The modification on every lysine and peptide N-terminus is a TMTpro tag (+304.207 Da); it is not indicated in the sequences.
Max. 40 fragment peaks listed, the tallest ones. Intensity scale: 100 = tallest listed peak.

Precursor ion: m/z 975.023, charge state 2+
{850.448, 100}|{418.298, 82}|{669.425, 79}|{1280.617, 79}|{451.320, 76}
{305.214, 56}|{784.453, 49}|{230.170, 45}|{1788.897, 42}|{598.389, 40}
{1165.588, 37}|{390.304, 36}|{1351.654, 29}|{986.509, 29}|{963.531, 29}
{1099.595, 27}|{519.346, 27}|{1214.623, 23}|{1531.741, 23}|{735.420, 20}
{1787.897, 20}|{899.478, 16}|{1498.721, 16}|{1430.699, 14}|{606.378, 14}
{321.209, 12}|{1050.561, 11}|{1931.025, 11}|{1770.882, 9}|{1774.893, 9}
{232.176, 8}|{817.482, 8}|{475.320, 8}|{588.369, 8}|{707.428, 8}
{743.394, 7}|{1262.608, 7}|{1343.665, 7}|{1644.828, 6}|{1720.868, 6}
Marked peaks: [(451.320, "y1 +K"), (598.389, "y2 +F"), (669.425, "y3 +A"), (784.453, "y4 +D"), (899.478, "y5 +D"), (986.509, "y6 +S"), (1099.595, "y7 +L"), (1214.623, "y8 +D"), (1343.665, "y9 +E"), (1430.699, "y10 +S"), (1531.741, "y11 +T"), (418.298, "b1 +L"), (519.346, "b2 +T"), (606.378, "b3 +S"), (735.420, "b4 +E"), (850.448, "b5 +D"), (963.531, "b6 +L"), (1050.561, "b7 +S"), (1165.588, "b8 +D"), (1280.617, "b9 +D"), (1351.654, "b10 +A"), (1498.721, "b11 +F"), (588.369, "b3-H2O"), (1262.608, "b9-H2O"), (390.304, "a1"), (707.428, "a4"), (305.214, "cleaved tag")]
Proposed sequence: LTSEDLSDDAFK
Confidence: confident, 99%
PTMs: only the fixed ones
Elemental formula: C73[13C]14H139N15[15N]4O30
Calculated mass: 1948.0286 Da
Matched intensity: 83%
Backbone bonds with an ion: 11 of 11
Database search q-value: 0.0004
Protein: Dimethylglycine dehydrogenase, mitochondrial (Dmgdh, Q9DBT9)
Location: 637-648
Taxon: Mus musculus
Residues whose order the peaks leave open: none

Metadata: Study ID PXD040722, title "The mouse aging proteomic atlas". The sample under study is from Mus musculus. Experimental condition: strain: C57BL/6J; genotype: wild type; mixed in run: ages 6, 15, 24 and 30 months. The proteins underwent trypsin digestion. The spectra were recorded on Orbitrap Fusion Lumos.